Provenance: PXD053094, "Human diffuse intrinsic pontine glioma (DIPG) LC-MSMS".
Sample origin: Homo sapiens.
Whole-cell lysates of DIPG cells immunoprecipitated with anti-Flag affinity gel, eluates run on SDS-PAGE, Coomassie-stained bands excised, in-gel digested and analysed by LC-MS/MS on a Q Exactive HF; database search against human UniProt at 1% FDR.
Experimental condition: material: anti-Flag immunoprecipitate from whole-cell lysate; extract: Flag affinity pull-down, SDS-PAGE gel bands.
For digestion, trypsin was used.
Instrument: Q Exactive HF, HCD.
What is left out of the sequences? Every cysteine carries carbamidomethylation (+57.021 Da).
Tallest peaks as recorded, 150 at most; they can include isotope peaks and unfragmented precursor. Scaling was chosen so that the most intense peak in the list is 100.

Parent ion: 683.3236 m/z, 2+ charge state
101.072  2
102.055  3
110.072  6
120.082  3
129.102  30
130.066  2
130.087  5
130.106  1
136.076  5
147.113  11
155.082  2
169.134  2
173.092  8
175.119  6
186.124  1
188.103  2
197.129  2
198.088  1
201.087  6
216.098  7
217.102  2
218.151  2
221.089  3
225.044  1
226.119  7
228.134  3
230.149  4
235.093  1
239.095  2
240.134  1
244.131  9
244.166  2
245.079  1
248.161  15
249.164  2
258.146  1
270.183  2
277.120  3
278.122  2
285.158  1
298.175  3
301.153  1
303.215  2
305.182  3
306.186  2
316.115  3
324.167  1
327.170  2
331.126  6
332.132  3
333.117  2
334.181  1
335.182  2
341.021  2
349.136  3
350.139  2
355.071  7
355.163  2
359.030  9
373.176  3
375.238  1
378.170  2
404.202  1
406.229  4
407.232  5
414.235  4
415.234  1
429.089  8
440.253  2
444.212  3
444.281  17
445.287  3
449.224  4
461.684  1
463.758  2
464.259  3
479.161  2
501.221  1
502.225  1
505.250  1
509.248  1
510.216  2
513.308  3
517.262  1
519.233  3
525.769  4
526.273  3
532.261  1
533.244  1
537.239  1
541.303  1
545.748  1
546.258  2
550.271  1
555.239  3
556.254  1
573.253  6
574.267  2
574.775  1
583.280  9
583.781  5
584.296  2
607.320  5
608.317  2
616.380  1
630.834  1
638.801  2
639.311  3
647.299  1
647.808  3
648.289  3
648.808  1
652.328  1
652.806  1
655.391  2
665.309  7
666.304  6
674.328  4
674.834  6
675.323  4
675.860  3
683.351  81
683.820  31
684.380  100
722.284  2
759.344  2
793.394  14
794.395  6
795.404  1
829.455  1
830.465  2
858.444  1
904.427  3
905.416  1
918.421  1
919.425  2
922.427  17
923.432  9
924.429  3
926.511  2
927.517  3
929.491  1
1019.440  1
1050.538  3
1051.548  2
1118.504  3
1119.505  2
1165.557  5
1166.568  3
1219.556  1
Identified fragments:
- 147.113: y1
- 248.161: y2
- 444.281: y4
- 607.320: y5
- 793.394: y6
- 922.427: y7
- 1050.538: y8
- 525.769: y8^2
- 1165.557: y9
- 583.280: y9^2
- 647.808: y10^2
- 201.087: b2
- 316.115: b3
- 444.212: b4
- 573.253: b5
- 759.344: b6
- 461.684: b7^2
- 510.216: b8^2
- 1118.504: b9
- 1219.556: b10
- 129.102: y1-18
- 130.087: y1-17
- 230.149: y2-18
- 904.427: y7-18
- 905.416: y7-17
- 517.262: y8-17^2
- 574.267: y9-18^2
- 638.801: y10-18^2
- 555.239: b5-18
- 173.092: a2
- 674.328: p-18^2
- 298.175: int(PVT)
- 355.163: int(EDK-18)
- 373.176: int(EDK)
- 479.161: int(EWM(diox))
- 102.055: immonium E
- 130.106: y1-18 13C
- 249.164: y2 13C
- 445.287: y4 13C
- 526.273: y8^2 13C
- 583.781: y9^2 13C
- 794.395: y6 13C
- 795.404: y6 13C2
- 923.432: y7 13C
- 924.429: y7 13C2
- 1051.548: y8 13C
- 1119.505: b9 13C
- 1166.568: y9 13C
Peptide call: AEDKEWM(diox)PVTK
Assignment confidence: highly likely
Modified residues: dioxidation on M7
Chemical formula: C59H92N14O21S
Calculated mass: 1364.6282 Da
Matched intensity: 34%
Backbone bonds with an ion: 10 of 10
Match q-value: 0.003
Protein: Small ribosomal subunit protein uS5 (RPS2, P15880)
Residues: 55-65
Precursor neutral mass: 1364.633 Da
Stretches of unproven order: none